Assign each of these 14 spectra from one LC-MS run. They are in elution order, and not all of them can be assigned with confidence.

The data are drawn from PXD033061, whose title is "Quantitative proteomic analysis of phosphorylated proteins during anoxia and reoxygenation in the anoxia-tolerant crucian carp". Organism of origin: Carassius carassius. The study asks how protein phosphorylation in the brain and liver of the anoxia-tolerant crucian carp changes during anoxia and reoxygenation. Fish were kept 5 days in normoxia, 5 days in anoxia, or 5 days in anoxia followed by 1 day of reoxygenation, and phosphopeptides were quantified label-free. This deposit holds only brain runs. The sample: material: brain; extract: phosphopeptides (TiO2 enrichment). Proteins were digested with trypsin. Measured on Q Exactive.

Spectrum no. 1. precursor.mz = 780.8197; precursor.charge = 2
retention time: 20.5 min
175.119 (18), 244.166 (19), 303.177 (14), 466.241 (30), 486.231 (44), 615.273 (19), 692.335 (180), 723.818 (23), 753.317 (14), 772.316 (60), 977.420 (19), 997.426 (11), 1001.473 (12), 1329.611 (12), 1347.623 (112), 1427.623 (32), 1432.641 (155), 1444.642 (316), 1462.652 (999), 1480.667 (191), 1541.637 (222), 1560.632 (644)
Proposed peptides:
- DRVDESS(ph)PEYQR: 85%
- DRVDES(ph)SPEYQR: 15%
Same sequence; the site is what is uncertain.
Matched peaks (first sequence): y1 175.12, y2 303.18, y3 466.24, b4 486.23, b5 615.27, y5 692.34, b9-H3PO4 997.43, y11-H3PO4 1347.62, prec 1560.63

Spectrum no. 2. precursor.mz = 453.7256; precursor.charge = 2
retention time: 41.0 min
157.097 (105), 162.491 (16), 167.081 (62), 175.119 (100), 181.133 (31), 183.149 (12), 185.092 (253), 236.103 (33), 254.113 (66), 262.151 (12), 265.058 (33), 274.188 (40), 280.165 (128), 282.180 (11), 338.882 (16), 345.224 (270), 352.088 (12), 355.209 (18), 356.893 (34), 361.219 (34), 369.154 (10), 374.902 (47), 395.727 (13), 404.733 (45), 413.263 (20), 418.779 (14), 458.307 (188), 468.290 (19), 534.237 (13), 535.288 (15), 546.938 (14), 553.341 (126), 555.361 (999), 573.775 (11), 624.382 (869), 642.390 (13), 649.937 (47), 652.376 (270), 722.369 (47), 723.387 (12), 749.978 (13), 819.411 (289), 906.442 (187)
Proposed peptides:
- SPS(ph)LAPVR: 95%
Matched peaks: a2 157.10, b2-H2O 167.08, y1 175.12, b2 185.09, b3-H3PO4 254.11, int. PS(ph) 265.06, y2 274.19, int. LAP 282.18, b3 352.09, y7-H3PO4++ 361.22, prec-H3PO4++ 404.73, b6-H3PO4 535.29, y5 555.36, y6-H3PO4 624.38, y7 819.41, prec 906.44

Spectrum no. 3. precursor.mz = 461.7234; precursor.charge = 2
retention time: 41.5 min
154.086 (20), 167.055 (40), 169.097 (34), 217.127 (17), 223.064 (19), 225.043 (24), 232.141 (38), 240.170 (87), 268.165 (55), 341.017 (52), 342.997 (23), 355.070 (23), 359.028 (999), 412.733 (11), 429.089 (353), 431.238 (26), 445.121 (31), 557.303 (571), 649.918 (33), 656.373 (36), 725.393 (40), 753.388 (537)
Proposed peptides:
- VS(ph)VPVEGR: 99%
Matched peaks: b2-H3PO4 169.10, y2 232.14, b3-H3PO4 268.17, prec-H3PO4++ 412.73, y5 557.30, y6 656.37, y7-H3PO4 725.39

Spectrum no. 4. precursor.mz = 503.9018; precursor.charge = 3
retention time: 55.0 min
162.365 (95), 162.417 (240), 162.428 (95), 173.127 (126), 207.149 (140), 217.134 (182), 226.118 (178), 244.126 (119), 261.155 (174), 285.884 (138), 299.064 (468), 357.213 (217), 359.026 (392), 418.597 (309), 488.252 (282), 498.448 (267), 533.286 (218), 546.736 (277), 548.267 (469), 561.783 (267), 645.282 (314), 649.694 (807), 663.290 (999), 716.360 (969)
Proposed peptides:
- DKLMLDMDGTENK: 99%
Matched peaks: b2-H2O 226.12, b2 244.13, y2 261.16, b3 357.21, b4 488.25, y5 548.27, y6-H2O 645.28, y6 663.29, b6 716.36

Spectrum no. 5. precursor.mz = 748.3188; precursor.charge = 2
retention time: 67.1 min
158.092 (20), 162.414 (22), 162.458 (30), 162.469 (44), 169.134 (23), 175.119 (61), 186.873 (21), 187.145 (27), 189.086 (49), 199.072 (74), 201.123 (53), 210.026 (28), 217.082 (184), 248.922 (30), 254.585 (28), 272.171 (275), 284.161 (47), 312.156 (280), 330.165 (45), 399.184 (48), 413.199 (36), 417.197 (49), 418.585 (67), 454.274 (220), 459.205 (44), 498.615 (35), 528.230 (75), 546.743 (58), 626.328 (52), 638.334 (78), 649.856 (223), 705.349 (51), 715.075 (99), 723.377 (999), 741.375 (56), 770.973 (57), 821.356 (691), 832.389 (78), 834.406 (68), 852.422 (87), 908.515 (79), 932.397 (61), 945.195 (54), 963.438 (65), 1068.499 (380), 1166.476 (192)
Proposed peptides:
- DTLSEEPGDLS(ph)PR: 99%
Matched peaks: y1-NH3 158.09, y1 175.12, a2 189.09, b2-H2O 199.07, int. LS 201.12, b2 217.08, y2 272.17, b3-H2O 312.16, b3 330.17, b4-H2O 399.18, b4 417.20, y4-H3PO4 454.27, int. LSEE 459.21, b5-H2O 528.23, y6-H3PO4 626.33, y7-H3PO4 723.38, y7 821.36, y8-H3PO4 852.42, y10-H3PO4 1068.50, y10 1166.48

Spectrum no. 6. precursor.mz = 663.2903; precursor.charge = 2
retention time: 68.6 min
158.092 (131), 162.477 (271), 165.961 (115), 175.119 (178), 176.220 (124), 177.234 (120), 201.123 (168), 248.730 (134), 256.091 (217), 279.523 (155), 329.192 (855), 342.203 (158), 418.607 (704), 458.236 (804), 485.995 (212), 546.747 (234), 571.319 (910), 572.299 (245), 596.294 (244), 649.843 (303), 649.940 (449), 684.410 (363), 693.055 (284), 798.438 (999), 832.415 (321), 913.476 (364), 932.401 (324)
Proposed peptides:
- SS(ph)SADNLLEGPR: 50%
- SSS(ph)ADNLLEGPR: 30%
- S(ph)SSADNLLEGPR: 15%
Same sequence; the site is what is uncertain.
Matched peaks (first sequence): y1-NH3 158.09, y1 175.12, y3 329.19, y4 458.24, y5 571.32, y6 684.41, y7 798.44, y8 913.48

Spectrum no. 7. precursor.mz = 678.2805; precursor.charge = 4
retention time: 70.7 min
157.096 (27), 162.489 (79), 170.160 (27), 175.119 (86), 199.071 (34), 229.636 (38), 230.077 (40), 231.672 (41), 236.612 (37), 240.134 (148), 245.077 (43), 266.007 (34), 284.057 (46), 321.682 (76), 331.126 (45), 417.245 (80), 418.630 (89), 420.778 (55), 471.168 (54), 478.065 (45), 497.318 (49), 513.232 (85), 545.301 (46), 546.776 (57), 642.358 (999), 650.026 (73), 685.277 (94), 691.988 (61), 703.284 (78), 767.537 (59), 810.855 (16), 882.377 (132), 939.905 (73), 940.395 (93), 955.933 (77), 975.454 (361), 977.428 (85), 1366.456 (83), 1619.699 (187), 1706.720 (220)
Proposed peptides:
- EKSDAGDEN(deam)GSDNFMHSMDPQLER: 90%
Matched peaks: y1 175.12, int. DN 230.08, b2-H2O 240.13, int. DE 245.08, y5++ 321.68, int. SDAG 331.13, y3 417.25, int. HSMD 471.17, b5-H2O 513.23, y4 545.30, y5 642.36, b7-H2O 685.28, b7 703.28, y15++ 882.38, y8 975.45, y13 1619.70, y14 1706.72

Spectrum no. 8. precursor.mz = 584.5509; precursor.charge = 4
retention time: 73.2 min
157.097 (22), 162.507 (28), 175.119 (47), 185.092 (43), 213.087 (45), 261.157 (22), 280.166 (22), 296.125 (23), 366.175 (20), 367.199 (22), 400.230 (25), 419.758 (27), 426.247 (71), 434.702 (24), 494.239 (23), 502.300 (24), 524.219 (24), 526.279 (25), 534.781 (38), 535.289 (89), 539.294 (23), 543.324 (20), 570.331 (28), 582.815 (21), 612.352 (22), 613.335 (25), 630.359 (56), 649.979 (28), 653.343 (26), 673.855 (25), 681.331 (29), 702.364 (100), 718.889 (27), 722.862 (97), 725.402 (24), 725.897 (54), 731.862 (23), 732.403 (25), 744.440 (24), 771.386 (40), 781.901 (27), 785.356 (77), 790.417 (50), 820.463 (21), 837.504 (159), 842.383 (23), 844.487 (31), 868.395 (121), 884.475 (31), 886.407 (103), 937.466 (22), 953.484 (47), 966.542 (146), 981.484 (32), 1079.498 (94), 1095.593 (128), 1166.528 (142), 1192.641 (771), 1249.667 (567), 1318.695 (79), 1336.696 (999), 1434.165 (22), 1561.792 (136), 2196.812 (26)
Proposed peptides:
- N(deam)LHQSGFTLSGPEEAPIRPAGR: 95%
Matched peaks: y1 175.12, b3 366.18, y4 400.23, b8-H2O++ 434.70, b4 494.24, y10-H2O++ 539.29, y14++ 725.40, b7 785.36, y8 837.50, b8-H2O 868.40, b8 886.41, y9 966.54, b9-H2O 981.48, y10 1095.59, y11 1192.64, y12 1249.67, y13-H2O 1318.70, y13 1336.70

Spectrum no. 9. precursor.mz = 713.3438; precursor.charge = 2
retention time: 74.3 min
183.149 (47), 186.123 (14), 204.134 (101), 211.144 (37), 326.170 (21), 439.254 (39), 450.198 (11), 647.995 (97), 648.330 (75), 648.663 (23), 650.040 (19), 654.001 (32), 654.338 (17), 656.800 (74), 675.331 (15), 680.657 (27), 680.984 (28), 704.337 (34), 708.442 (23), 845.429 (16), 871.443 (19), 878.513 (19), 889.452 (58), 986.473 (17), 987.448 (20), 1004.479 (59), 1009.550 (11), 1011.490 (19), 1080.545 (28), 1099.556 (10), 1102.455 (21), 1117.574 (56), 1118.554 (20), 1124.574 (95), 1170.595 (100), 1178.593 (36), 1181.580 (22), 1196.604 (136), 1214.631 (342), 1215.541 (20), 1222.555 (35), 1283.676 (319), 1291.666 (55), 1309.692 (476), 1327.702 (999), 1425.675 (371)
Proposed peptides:
- LPIDLRTS(ph)MDGK: 95%
Matched peaks: a2 183.15, y2-H2O 186.12, y2 204.13, b2 211.14, int. PID 326.17, b4 439.25, y4 450.20, y11++ 656.80, prec-H2O++ 704.34, b6 708.44, b8-H3PO4 878.51, y8-H3PO4 889.45, y9-H3PO4 1004.48, b9-H3PO4 1009.55, y9 1102.46, y10-H3PO4 1117.57, b10-H3PO4 1124.57, b11-H3PO4 1181.58, y11-H3PO4 1214.63, y10 1215.54, b10 1222.56, prec 1425.68

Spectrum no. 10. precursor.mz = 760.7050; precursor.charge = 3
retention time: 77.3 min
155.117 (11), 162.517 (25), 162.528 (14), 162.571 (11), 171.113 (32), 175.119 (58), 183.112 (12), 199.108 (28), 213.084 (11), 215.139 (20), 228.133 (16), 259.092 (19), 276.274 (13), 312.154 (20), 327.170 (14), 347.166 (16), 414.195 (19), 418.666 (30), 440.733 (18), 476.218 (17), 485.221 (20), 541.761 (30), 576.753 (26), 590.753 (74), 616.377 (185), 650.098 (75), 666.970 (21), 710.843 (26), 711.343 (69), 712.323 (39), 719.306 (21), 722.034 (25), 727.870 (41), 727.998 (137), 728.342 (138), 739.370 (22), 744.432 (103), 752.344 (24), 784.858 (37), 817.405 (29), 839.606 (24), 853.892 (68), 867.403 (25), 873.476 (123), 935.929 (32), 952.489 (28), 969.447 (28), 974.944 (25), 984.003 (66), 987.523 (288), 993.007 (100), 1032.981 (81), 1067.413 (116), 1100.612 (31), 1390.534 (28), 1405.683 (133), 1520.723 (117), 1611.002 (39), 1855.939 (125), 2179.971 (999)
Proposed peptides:
- PTQSS(ph)SRENLLNEQGSIALR: 50%
- PTQSSS(ph)RENLLNEQGSIALR: 40%
- PTQS(ph)SSRENLLNEQGSIALR: 10%
Same sequence; the site is what is uncertain.
Matched peaks (first sequence): a2 171.11, y1 175.12, b2 199.11, b3 327.17, b4 414.20, b9-H3PO4++ 485.22, b10-H3PO4++ 541.76, b10++ 590.75, y6 616.38, y7 744.43, y8 873.48, b9-H3PO4 969.45, y9 987.52, y18-NH3++ 1032.98, b9 1067.41, y10 1100.61, y17-H3PO4 1855.94

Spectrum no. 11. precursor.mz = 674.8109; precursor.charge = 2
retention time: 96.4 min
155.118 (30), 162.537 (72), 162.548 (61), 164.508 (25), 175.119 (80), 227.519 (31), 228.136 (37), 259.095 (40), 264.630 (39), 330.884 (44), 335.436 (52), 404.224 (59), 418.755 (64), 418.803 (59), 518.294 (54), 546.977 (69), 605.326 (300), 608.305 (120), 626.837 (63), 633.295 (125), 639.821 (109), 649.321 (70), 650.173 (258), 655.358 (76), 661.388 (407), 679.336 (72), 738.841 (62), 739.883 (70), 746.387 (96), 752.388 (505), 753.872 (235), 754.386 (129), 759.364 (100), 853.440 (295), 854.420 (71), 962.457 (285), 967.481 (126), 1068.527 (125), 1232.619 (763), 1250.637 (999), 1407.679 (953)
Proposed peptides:
- S(ph)LTNTFSETLR: 99%
Matched peaks: y1 175.12, y4 518.29, y5 605.33, y6 752.39, y7 853.44, y8 967.48, y9 1068.53

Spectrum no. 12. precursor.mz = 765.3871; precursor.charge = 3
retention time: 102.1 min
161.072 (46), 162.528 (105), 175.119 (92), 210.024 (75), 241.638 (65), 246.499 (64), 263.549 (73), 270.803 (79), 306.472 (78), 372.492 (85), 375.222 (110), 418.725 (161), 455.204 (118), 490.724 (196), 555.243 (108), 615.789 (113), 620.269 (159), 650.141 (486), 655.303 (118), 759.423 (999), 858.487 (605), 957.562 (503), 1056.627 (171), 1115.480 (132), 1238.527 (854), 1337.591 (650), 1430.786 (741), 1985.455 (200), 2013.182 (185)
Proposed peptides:
- DGEKN(deam)HINAEEVVVGDLVEVK: 50%
- DGEKNHIN(deam)AEEVVVGDLVEVK: 35%
Same sequence; the site is what is uncertain.
Matched peaks (first sequence): y3 375.22, b8++ 455.20, b9++ 490.72, b10++ 555.24, y7 759.42, y8 858.49, y9 957.56, y10 1056.63, b11 1238.53, b12 1337.59

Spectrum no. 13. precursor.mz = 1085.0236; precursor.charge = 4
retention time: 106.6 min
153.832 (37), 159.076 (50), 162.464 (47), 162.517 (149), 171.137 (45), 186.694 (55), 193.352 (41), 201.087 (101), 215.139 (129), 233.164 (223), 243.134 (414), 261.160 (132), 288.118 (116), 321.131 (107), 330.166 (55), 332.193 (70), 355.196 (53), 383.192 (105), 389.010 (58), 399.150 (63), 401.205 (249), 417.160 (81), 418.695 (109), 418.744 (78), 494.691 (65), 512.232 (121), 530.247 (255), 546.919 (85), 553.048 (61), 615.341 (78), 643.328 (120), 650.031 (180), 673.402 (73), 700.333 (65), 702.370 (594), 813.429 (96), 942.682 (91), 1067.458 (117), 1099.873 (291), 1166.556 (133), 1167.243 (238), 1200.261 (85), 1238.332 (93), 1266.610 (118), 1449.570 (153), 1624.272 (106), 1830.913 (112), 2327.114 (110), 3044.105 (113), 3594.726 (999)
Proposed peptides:
- LESAEIVAEPVAEKIEPEKPEN(deam)GT(ph)EKVISAPS(ph)TPEDLTK with an M+1 precursor: 45%
- LESAEIVAEPVAEKIEPEKPENGTEKVIS(ph)APST(ph)PEDLTK with an M+2 precursor: 25%
- LESAEIVAEPVAEKIEPEKPENGTEKVIS(ph)APS(ph)TPEDLTK with an M+2 precursor: 15%
Matched peaks (first sequence): int. SA 159.08, int. AE 201.09, a2 215.14, b2 243.13, int. ESA 288.12, b3 330.17, int. PEK 355.20, b4-H2O 383.19, int. PEN(deam)G 399.15, b4 401.21, int. ESAE 417.16, b5-H2O 512.23, b5 530.25, a6 615.34, b6 643.33, y6 702.37, b8 813.43, y9 1067.46, y29+++ 1099.87, y32 3594.73

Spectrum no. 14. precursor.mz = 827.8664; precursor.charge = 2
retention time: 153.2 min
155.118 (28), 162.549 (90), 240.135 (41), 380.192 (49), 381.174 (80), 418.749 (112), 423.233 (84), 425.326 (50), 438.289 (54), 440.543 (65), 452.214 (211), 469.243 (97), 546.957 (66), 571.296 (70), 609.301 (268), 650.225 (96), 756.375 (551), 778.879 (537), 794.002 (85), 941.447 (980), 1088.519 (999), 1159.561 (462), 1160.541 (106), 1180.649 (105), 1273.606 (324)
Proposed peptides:
- S(ph)LTNAFNAFGETFR: 95%
Matched peaks: y3 423.23, b5-H3PO4 469.24, y5 609.30, y6 756.38, prec-H3PO4++ 778.88, y8 941.45, y9 1088.52, y10 1159.56, y11 1273.61